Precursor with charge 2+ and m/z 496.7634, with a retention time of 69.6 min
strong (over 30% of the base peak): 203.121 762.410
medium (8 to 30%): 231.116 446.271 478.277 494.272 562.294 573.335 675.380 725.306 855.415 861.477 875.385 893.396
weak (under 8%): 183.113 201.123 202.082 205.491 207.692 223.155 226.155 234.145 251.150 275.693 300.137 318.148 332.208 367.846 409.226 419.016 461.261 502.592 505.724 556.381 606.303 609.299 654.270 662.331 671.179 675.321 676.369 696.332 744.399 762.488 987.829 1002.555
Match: MVSISNVSR
Probability: 0.99
Mods: none | Formula: C40H73N13O14S | Precursor mass error: +0.2 ppm | Protein: Elongation factor P (efp, Q8KG11) | Observed mass: 991.512 Da | Order not shown by the fragments: S5-R9
Fragment ions: int. SI-H2O 183.11, int. SI 201.12, int. SN 202.08, a2 203.12, b2 231.12, b3-H2O 300.14, b3 318.15, y5 562.29, y6 675.38, y7-H2O 744.40, y7 762.41, y8 861.48

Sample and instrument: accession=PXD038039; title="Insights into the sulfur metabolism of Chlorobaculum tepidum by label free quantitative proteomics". The sample analysed here came from Chlorobaculum tepidum TLS. The sample: material: whole cell lysate; time: 40 hours post incubation. Protease: trypsin. Ion dissociation was performed by HCD.